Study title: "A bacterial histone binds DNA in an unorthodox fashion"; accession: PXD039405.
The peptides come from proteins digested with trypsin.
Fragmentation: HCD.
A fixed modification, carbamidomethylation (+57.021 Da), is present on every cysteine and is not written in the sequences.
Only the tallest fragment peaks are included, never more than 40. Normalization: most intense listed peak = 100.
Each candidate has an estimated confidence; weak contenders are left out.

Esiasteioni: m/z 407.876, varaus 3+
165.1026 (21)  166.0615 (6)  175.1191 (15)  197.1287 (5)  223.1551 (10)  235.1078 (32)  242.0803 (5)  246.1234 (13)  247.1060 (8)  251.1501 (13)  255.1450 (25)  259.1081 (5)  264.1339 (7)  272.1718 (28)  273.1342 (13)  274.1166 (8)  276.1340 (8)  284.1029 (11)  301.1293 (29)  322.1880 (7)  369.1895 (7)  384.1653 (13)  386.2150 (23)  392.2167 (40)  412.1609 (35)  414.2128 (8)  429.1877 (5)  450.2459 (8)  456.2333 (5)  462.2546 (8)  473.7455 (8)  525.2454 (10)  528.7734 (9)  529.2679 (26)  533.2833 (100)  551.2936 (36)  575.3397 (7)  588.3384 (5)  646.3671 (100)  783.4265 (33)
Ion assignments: y1 175.1191, y2 272.1718, y3 386.2150, y4 533.2833, y5 646.3671, y6 783.4265, y6²⁺ 392.2167, y7²⁺ 473.7455, b2 276.1340, y2-NH3 255.1450, y3-NH3 369.1895, y8-NH3²⁺ 529.2679, b2-NH3 259.1081, int HL-CO 223.1551, int HL 251.1501, int YH-CO 273.1342, int YH 301.1293, int YHL 414.2128, int QYH 429.1877
Potential peptides:
* FQYHLFNPR - 99%
Molecular formula: C59H80N16O13 | Calculated monoisotopic mass: 1220.6091 Da | Bond coverage: 7 of 8